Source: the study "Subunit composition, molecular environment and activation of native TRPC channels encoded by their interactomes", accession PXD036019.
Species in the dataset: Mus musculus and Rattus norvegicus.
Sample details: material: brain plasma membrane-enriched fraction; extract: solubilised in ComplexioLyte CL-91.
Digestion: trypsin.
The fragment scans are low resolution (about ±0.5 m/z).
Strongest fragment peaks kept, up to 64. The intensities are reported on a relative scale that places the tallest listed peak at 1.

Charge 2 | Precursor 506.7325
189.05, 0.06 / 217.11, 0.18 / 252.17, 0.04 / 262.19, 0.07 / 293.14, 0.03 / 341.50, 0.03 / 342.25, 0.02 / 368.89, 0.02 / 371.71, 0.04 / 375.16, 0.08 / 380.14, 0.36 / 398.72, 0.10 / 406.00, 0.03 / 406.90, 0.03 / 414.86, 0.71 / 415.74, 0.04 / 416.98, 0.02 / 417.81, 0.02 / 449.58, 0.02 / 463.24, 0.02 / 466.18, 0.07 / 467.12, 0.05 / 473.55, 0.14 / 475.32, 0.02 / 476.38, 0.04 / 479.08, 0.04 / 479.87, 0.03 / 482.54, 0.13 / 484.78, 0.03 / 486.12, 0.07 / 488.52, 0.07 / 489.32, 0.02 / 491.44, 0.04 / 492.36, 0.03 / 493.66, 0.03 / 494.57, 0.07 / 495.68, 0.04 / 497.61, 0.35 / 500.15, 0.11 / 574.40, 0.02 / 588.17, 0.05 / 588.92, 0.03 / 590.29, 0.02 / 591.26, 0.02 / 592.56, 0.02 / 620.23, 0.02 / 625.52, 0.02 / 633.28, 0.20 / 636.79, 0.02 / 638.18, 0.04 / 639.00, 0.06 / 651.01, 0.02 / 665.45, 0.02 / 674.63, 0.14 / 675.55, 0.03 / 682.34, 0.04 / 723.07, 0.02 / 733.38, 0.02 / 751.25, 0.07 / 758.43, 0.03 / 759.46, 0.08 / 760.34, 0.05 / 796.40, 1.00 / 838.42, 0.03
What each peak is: y2 at 262.19; y3 at 375.16; y5 at 633.28; y6 at 796.40; y6^2 at 398.72; b2 at 217.11; b3 at 380.14; b5 at 638.18; b6 at 751.25; b7 at 838.42; b5-H2O at 620.23; b6-H2O at 733.38; a2 at 189.05; p-H2O^2 at 497.61
Possible identities:
* SEYEELSR	confident, 99%
Modified residues: none; Calculated monoisotopic mass: 1011.4509 Da; Precursor error: -0.5 ppm; Share of listed intensity explained: 48%; Backbone bonds with an ion: 5 of 7; Neutral mass: 1011.450 Da; Residues the ladder does not order: S1-E2